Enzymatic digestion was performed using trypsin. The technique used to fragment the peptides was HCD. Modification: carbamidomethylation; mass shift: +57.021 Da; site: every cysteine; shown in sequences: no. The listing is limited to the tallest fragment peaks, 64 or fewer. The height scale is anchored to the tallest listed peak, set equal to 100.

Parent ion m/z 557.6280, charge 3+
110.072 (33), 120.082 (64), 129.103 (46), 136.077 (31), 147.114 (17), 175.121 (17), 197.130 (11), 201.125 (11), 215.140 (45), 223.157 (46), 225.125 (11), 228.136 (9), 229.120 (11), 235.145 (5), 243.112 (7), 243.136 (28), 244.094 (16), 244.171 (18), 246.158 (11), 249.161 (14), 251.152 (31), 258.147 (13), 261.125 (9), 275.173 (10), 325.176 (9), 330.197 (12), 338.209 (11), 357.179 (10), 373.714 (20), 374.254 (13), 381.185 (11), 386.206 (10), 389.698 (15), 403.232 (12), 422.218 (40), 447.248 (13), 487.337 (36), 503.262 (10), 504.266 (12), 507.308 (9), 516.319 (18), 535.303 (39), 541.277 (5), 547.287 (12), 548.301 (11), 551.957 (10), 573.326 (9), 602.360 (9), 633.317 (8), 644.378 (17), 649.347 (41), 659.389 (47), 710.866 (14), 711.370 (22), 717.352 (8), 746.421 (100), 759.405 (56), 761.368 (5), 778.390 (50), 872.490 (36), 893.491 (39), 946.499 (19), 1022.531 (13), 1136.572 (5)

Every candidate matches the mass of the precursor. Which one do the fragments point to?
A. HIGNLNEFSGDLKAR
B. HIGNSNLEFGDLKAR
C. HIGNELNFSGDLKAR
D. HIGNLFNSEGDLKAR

(A)

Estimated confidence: 99%
Matched peaks: 110.07 is imm H, 120.08 is imm F, 175.12 is y1, 201.13 is int. DL-CO, 223.16 is a2, 228.14 is int. NL, 229.12 is int. DL, 244.09 is int. NE, 244.17 is y4++, 246.16 is y2, 251.15 is b2, 325.18 is b6++, 330.20 is y6++, 357.18 is int. LNE, 373.71 is y7++, 374.25 is y3, 381.19 is b7-NH3++, 389.70 is b7++, 422.22 is b4, 447.25 is y8++, 487.34 is y4, 503.26 is y9-NH3++, 507.31 is a5, 535.30 is b5, 551.96 is precursor-NH3+++, 602.36 is y5, 649.35 is b6, 659.39 is y6, 710.87 is y13++, 711.37 is y13++ 13C, 746.42 is y7, 761.37 is b7-NH3, 778.39 is b7, 893.49 is y8, 1022.53 is y9, 1136.57 is y10